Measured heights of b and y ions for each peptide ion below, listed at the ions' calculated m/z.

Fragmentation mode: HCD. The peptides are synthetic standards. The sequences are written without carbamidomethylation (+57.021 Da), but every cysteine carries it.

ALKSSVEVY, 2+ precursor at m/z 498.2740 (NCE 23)
{182.081, 1.00} (y(1))
{185.128, 0.05} (b(2))
{281.150, 0.29} (y(2))
{313.223, 0.02} (b(3))
{358.203, 0.14} (b(7)++)
{407.737, 0.11} (b(8)++)
{410.192, 0.02} (y(3))
{487.287, 0.01} (b(5))
{586.356, 0.09} (b(6))
{715.398, 0.87} (b(7))
{811.420, 0.14} (y(7))
{814.467, 0.87} (b(8))

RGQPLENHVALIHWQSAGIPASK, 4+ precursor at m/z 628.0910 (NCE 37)
{147.113, 0.23} (y(1))
{234.145, 0.39} (y(2))
{305.182, 0.08} (y(3))
{342.188, 0.21} (b(3))
{402.235, 1.00} (y(4))
{466.738, 0.48} (b(8)++)
{489.272, 0.04} (b(13)+++)
{516.273, 0.27} (b(9)++)
{551.299, 0.03} (b(14)+++)
{551.791, 0.55} (b(10)++)
{572.340, 0.07} (y(6))
{591.307, 0.09} (y(11)++)
{593.985, 0.06} (b(15)+++)
{608.333, 0.42} (b(11)++)
{622.996, 0.08} (b(16)+++)
{643.377, 0.06} (y(7))
{646.675, 0.03} (b(17)+++)
{664.875, 0.12} (b(12)++)
{665.682, 0.09} (b(18)+++)
{681.368, 0.23} (b(6))
{704.391, 0.03} (y(13)++)
{730.409, 0.21} (y(8))
{733.405, 0.17} (b(13)++)
{739.909, 0.06} (y(14)++)
{788.417, 0.03} (b(22)+++)
{795.411, 0.53} (b(7))
{826.444, 0.04} (b(14)++)
{858.468, 0.09} (y(9))
{890.474, 0.03} (b(15)++)
{932.470, 0.10} (b(8))
{979.516, 0.03} (y(18)++)
{998.019, 0.15} (b(18)++)
{1031.538, 0.03} (b(9))
{1044.547, 0.09} (y(10))
{1054.561, 0.03} (b(19)++)
{1328.743, 0.11} (b(12))

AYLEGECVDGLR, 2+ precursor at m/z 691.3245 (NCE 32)
{175.119, 0.11} (y(1))
{235.108, 0.76} (b(2))
{288.203, 0.01} (y(2))
{345.224, 0.46} (y(3))
{348.192, 0.15} (b(3))
{360.179, 0.02} (y(6)++)
{460.251, 0.14} (y(4))
{477.234, 0.02} (b(4))
{559.320, 0.11} (y(5))
{574.274, 0.03} (y(10)++)
{719.350, 0.30} (y(6))
{848.393, 0.12} (y(7))
{905.415, 1.00} (y(8))
{1034.457, 0.74} (y(9))
{1147.541, 0.36} (y(10))

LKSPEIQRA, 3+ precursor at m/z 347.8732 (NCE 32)
{242.186, 0.14} (b(2))
{244.153, 0.01} (y(4)++)
{246.156, 0.13} (y(2))
{278.160, 0.02} (b(5)++)
{329.218, 0.16} (b(3))
{374.215, 1.00} (y(3))
{426.271, 0.03} (b(4))
{464.764, 0.02} (y(8)++)
{487.299, 0.68} (y(4))
{555.314, 0.08} (b(5))
{616.341, 0.14} (y(5))
{713.394, 0.25} (y(6))
{800.426, 0.12} (y(7))

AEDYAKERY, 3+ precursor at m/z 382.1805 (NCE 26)
{182.081, 0.01} (y(1))
{201.087, 0.11} (b(2))
{298.164, 0.02} (y(4)++)
{316.114, 0.02} (b(3))
{333.682, 0.10} (y(5)++)
{338.182, 0.03} (y(2))
{415.214, 0.31} (y(6)++)
{467.225, 0.15} (y(3))
{472.727, 1.00} (y(7)++)
{537.249, 0.98} (y(8)++)
{595.320, 0.18} (y(4))
{666.357, 0.25} (y(5))
{829.420, 0.04} (y(6))

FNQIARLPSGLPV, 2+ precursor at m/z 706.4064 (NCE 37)
{215.139, 1.00} (y(2))
{262.119, 0.05} (b(2))
{390.177, 0.06} (b(3))
{503.261, 0.01} (b(4))
{730.399, 0.06} (b(6))
{838.515, 0.02} (y(8))
{843.484, 0.03} (b(7))
{909.552, 0.07} (y(9))
{1022.636, 0.05} (y(10))
{1084.590, 0.10} (b(10))
{1150.694, 0.03} (y(11))
{1197.674, 0.11} (b(11))

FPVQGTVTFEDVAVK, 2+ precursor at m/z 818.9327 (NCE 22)
{147.113, 0.16} (y(1))
{245.128, 0.31} (b(2))
{246.181, 0.13} (y(2))
{317.218, 0.17} (y(3))
{344.197, 0.37} (b(3))
{416.287, 0.22} (y(4))
{472.255, 0.37} (b(4))
{529.277, 0.09} (b(5))
{531.314, 0.07} (y(5))
{630.325, 0.11} (b(6))
{647.338, 0.11} (y(12)++)
{660.356, 0.05} (y(6))
{696.872, 0.26} (y(13)++)
{729.393, 0.18} (b(7))
{745.398, 1.00} (y(14)++)
{807.425, 0.14} (y(7))
{830.441, 0.09} (b(8))
{908.472, 0.43} (y(8))
{977.509, 0.06} (b(9))
{1007.541, 0.22} (y(9))
{1106.552, 0.05} (b(10))
{1108.589, 0.20} (y(10))
{1165.610, 0.74} (y(11))
{1221.579, 0.35} (b(11))
{1293.668, 0.50} (y(12))
{1320.647, 0.08} (b(12))
{1391.684, 0.14} (b(13))
{1392.737, 0.34} (y(13))
{1490.753, 0.12} (b(14))

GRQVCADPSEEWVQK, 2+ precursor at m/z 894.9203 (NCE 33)
{147.113, 0.09} (y(1))
{214.130, 0.04} (b(2))
{275.171, 0.18} (y(2))
{342.188, 0.01} (b(3))
{374.240, 0.12} (y(3))
{394.179, 0.01} (b(7)++)
{441.257, 0.04} (b(4))
{486.222, 0.02} (b(9)++)
{550.743, 0.05} (b(10)++)
{560.319, 0.08} (y(4))
{615.264, 0.11} (b(11)++)
{672.325, 0.06} (b(6))
{689.362, 0.05} (y(5))
{708.304, 0.08} (b(12)++)
{757.838, 0.05} (b(13)++)
{787.352, 1.00} (b(7))
{788.359, 0.18} (y(13)++)
{818.404, 0.01} (y(6))
{821.868, 0.02} (b(14)++)
{884.404, 0.01} (b(8))
{971.436, 0.04} (b(9))
{1002.489, 0.22} (y(8))
{1100.479, 0.14} (b(10))
{1117.516, 0.01} (y(9))
{1229.521, 0.49} (b(11))
{1348.584, 0.02} (y(11))
{1415.601, 0.19} (b(12))
{1514.669, 0.16} (b(13))
{1642.728, 0.04} (b(14))

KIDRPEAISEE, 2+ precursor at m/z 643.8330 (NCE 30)
{148.060, 0.51} (y(1))
{242.186, 0.06} (b(2))
{277.103, 0.19} (y(2))
{357.213, 0.13} (b(3))
{364.135, 0.44} (y(3))
{370.208, 0.02} (b(6)++)
{405.727, 0.21} (b(7)++)
{462.269, 0.56} (b(8)++)
{477.219, 0.05} (y(4))
{505.785, 0.46} (b(9)++)
{513.314, 0.18} (b(4))
{570.306, 0.71} (b(10)++)
{739.410, 0.19} (b(6))
{774.352, 0.08} (y(7))
{810.447, 0.44} (b(7))
{923.531, 1.00} (b(8))
{930.453, 0.21} (y(8))
{1010.563, 0.39} (b(9))
{1045.480, 0.36} (y(9))
{1139.605, 0.27} (b(10))
{1158.564, 0.26} (y(10))

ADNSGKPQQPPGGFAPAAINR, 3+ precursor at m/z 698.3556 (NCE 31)
{175.119, 0.07} (y(1))
{187.071, 0.06} (b(2))
{289.162, 0.01} (y(2))
{301.114, 0.02} (b(3))
{321.190, 0.13} (y(6)++)
{388.146, 0.04} (b(4))
{445.168, 0.02} (b(5))
{463.720, 0.02} (b(9)++)
{473.283, 0.05} (y(4))
{535.791, 0.16} (y(11)++)
{544.320, 0.05} (y(5))
{573.263, 0.04} (b(6))
{584.317, 1.00} (y(12)++)
{641.373, 0.54} (y(6))
{670.315, 0.02} (b(7))
{712.410, 0.13} (y(7))
{760.902, 0.02} (y(15)++)
{798.374, 0.06} (b(8))
{853.460, 0.02} (y(17)++)
{859.478, 0.06} (y(8))
{896.976, 0.02} (y(18)++)
{916.500, 0.06} (y(9))
{926.433, 0.19} (b(9))
{953.998, 0.01} (y(19)++)
{973.521, 0.15} (y(10))
{1070.574, 0.34} (y(11))
{1167.627, 0.15} (y(12))
{1520.797, 0.01} (y(15))

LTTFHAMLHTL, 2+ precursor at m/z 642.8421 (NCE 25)
{132.102, 0.38} (y(1))
{215.139, 0.34} (b(2))
{233.150, 0.56} (y(2))
{370.208, 0.26} (y(3))
{485.252, 0.22} (y(8)++)
{526.771, 0.92} (b(9)++)
{535.776, 0.56} (y(9)++)
{577.295, 0.92} (b(10)++)
{586.300, 1.00} (y(10)++)
{600.314, 0.22} (b(5))
{614.333, 0.14} (y(5))
{685.370, 0.18} (y(6))
{802.392, 0.12} (b(7))
{822.429, 0.44} (y(7))
{915.476, 0.58} (b(8))
{969.497, 0.30} (y(8))
{1052.535, 0.36} (b(9))
{1070.545, 0.24} (y(9))

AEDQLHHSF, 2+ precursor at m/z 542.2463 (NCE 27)
{166.086, 0.15} (y(1))
{201.087, 0.58} (b(2))
{253.118, 0.28} (y(2))
{316.114, 0.27} (b(3))
{390.177, 0.33} (y(3))
{442.206, 0.59} (y(7)++)
{444.173, 0.14} (b(4))
{459.707, 0.42} (b(8)++)
{506.728, 0.35} (y(8)++)
{527.236, 0.45} (y(4))
{557.257, 0.09} (b(5))
{640.320, 0.33} (y(5))
{694.315, 0.16} (b(6))
{768.379, 0.13} (y(6))
{831.374, 0.18} (b(7))
{883.406, 1.00} (y(7))
{1012.448, 0.06} (y(8))